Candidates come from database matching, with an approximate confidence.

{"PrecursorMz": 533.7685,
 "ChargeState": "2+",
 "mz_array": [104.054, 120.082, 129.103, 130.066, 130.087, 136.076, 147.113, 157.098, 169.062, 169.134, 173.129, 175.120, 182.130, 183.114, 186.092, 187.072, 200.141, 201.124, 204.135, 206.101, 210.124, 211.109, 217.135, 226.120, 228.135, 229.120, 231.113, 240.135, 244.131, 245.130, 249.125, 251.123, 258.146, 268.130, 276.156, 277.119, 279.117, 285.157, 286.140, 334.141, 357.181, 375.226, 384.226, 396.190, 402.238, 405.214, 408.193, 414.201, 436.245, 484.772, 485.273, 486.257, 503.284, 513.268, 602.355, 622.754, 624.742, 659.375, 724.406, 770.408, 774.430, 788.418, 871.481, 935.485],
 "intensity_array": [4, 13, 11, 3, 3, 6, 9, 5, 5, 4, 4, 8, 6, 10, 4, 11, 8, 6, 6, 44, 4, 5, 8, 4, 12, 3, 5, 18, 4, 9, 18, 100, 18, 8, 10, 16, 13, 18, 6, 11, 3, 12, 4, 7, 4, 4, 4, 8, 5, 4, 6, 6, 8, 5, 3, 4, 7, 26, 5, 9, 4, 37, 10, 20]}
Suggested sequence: MFEGVQVEK 99%
Molecular formula: C47H75N11O15S
Calculated mass: 1065.5165 Da
Mass error: +5.6 ppm
Explained intensity: 68%
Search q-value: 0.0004
Protein's organism: Mytilus galloprovincialis
Ions assigned:
ion	m/z
y1	147.113
y2	276.156
y3	375.226
y4	503.284
y5	602.355
y6	659.375
y7	788.418
y8	935.485
b2	279.117
y1-18	129.103
y1-17	130.087
y2-18	258.146
y4-18	485.273
y4-17	486.257
y7-18	770.408
a2	251.123
int(GV)	157.098
int(EG-18)	169.062
int(EG)	187.072
int(VQ-28)	200.141
int(VE-28)	201.124
int(VE-18)	211.109
int(VQ)	228.135
int(VE)	229.120
int(FE-28)	249.125
int(EGV-18)	268.130
int(FE)	277.119
int(GVQ)	285.157
int(EGV)	286.140
int(FEG)	334.141
int(QVE)	357.181
int(GVQV)	384.226
int(EGVQ)	414.201
immonium M	104.054
immonium F	120.082

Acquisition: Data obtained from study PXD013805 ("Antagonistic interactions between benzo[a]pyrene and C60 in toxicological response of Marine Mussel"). Taxonomy: Mytilus galloprovincialis. Sample details: material: digestive gland. Proteolytic enzyme: trypsin. Instrument: LTQ Orbitrap Velos.